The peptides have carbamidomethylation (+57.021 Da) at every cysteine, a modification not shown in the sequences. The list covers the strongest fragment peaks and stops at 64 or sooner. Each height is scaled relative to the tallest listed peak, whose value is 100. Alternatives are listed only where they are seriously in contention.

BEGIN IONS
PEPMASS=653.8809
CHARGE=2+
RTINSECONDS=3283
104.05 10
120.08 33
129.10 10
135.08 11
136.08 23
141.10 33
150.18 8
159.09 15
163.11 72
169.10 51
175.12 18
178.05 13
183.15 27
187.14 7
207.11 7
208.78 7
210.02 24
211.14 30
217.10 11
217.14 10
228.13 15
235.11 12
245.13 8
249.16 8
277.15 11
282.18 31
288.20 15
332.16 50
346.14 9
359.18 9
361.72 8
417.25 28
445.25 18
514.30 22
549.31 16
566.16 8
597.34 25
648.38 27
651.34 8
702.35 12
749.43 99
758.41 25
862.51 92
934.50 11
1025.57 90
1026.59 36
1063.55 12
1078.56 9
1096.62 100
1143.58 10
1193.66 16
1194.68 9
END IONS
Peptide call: LPAYLTVQFVR
Assignment confidence: 99%
Chemical formula: C63H99N15O15 | Precursor mass error: +2.1 ppm | Matched intensity: 68% | Backbone bonds with an ion: 8 of 10 | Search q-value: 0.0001 | Measured neutral mass: 1305.747 Da
Assigned peaks: 120.08 [immonium F], 136.08 [immonium Y], 141.10 [int PA-CO], 169.10 [int PA], 175.12 [y1], 183.15 [a2], 207.11 [int AY-CO], 211.14 [b2], 228.13 [int VQ], 235.11 [int AY], 249.16 [int YL-CO], 277.15 [int YL], 282.18 [b3], 332.16 [int PAY], 417.25 [a4], 445.25 [b4], 549.31 [y4], 597.34 [y10++], 648.38 [y5], 749.43 [y6], 862.51 [y7], 1025.57 [y8], 1096.62 [y9], 1193.66 [y10]

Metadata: Digestion: trypsin. Spectra were recorded on Q Exactive using HCD fragmentation.